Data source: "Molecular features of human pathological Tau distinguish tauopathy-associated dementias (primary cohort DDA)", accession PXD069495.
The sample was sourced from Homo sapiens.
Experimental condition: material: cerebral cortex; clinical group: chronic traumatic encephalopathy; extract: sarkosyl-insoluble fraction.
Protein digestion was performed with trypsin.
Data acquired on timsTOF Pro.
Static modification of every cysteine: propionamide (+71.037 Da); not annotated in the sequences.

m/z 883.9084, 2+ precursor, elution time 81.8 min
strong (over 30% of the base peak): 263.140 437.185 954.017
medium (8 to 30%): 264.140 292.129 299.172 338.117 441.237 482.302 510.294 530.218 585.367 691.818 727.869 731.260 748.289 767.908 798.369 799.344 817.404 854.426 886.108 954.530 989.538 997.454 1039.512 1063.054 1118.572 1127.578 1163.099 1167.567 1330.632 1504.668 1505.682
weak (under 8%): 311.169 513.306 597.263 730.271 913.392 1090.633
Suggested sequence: GLPELTNENAQYCPF (confident)
Elemental formula: C78H115N19O26S; Intensity explained: 53%; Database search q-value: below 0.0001; Protein match: Glycogen debranching enzyme (AGL, P35573); Protein positions: 1499-1513
Identified fragments: 263.140: y2, 292.129: internal QY, 338.117: internal YC, 437.185: y3, 441.237: internal PELT, 482.302: a5, 510.294: b5, 799.344: y6, 854.426: b8, 913.392: y7, 1039.512: b10, 1167.567: b11, 1330.632: b12, 1504.668: b13, 1505.682: b13 M+1